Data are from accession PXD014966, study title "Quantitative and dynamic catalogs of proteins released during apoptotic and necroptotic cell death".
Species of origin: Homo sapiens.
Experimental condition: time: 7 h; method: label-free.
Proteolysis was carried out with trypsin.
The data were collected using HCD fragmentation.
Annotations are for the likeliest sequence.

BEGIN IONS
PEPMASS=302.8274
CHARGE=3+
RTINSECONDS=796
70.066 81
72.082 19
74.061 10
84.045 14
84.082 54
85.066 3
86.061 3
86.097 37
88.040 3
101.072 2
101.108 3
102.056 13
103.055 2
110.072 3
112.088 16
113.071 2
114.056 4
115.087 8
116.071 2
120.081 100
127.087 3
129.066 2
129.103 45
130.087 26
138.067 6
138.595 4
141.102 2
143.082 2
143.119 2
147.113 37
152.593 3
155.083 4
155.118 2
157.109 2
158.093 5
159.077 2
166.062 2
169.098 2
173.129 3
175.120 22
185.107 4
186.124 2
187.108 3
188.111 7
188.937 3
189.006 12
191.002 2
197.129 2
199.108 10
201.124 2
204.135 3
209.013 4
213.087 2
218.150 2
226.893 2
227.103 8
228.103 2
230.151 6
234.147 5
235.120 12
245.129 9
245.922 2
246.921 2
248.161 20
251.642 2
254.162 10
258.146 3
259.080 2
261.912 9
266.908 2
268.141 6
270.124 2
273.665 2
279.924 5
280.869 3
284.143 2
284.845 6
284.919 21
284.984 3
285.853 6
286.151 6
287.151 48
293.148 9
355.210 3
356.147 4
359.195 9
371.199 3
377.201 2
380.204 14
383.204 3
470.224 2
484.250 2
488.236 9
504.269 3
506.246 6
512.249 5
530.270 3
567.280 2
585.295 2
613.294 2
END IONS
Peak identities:
| m/z | ion |
|---|---|
| 147.113 | y1 +K |
| 74.061 | y1++ |
| 248.161 | y2 +T |
| 377.201 | y3 +E |
| 506.246 | y4 +E |
| 380.204 | y6++ +RP |
| 152.593 | b2++ +FR |
| 530.270 | b4 +PE |
| 129.103 | y1-H2O |
| 130.087 | y1-NH3 |
| 230.151 | y2-H2O |
| 116.071 | y2-NH3++ |
| 359.195 | y3-H2O |
| 488.236 | y4-H2O |
| 585.295 | y5-H2O |
| 293.148 | y5-H2O++ |
| 371.199 | y6-H2O++ |
| 287.151 | b2-NH3 |
| 199.108 | int PE-CO |
| 227.103 | int PE |
| 254.162 | int RP |
| 356.147 | int PEE |
| 383.204 | int RPE |
| 512.249 | int RPEE |
| 70.066 | P immonium |
| 84.045 | E-H2O immonium |
| 84.082 | K-NH3 immonium |
| 101.108 | K immonium |
| 102.056 | E immonium |
| 112.088 | R-NH3 immonium |
| 120.081 | F immonium |
Suggested sequence: FRPEETK - 0.99
Mods: none
Precursor mass error: -0.3 ppm
Intensity explained: 64%
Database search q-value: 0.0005
Species: Homo sapiens
Measured neutral mass: 905.460 Da
Order not shown by the fragments: none